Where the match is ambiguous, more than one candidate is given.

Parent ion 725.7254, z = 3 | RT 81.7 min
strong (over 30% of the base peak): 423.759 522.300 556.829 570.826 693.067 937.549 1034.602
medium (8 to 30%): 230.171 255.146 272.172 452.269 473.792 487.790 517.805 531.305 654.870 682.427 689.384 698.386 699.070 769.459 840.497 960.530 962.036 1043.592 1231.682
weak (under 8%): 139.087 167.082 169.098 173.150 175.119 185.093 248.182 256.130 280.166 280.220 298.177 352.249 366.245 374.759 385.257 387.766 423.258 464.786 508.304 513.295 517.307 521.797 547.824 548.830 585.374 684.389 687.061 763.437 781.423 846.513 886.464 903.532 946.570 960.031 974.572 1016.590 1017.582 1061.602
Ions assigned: y1 175.119; y2 272.172; y3 385.257; y5 585.374; y6 682.427; y7 769.459; y8 840.497; y9 937.549; y10 1034.602; y10(2+) 517.805; b3(2+) 366.245; b4 846.513; b4(2+) 423.759; b5 903.532; b5(2+) 452.269; b6 974.572; b6(2+) 487.790; y2-NH3 255.146; y10-H2O 1016.590; y10-NH3 1017.582; y13-H3PO4 1231.682; b7-H3PO4 1043.592; b7-H3PO4(2+) 522.300; b8-H3PO4(2+) 570.826; b10-H3PO4(2+) 654.870; b11-H3PO4(2+) 698.386; a6 946.570; prec-H3PO4(3+) 693.067; int SP-H2O 167.082; int PA 169.098; int SP 185.093; int PAS 256.130; int PSI-H2O 280.166; int PSI 298.177; intact tag 230.171
Ranking:
1. [+229.1629]-K[+229.1629]GSDGAS[+79.9663]PPASPSIIPR [99%]
Molecular formula: C86[13C]8H158N23[15N]2O31P; Theoretical neutral mass: 2174.1502 Da; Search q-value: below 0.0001; Protein: Mitogen-activated protein kinase kinase kinase 10 (Map3k10, Q66L42); Residues: 496-512; Protein's organism: Mus musculus; Precursor neutral mass: 2174.154 Da; Residues the ladder does not order: K1-S3, S13-I14

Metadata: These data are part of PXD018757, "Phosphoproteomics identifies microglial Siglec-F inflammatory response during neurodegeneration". The sample was obtained from Mus musculus. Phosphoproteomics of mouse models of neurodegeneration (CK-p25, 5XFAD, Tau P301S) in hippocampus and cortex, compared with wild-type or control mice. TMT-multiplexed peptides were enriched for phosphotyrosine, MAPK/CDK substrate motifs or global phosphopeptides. The sample: method: TMT labelled, phosphopeptide enrichment, LC-MS/MS. Proteins were subjected to digestion with trypsin. Fragmentation mode: HCD.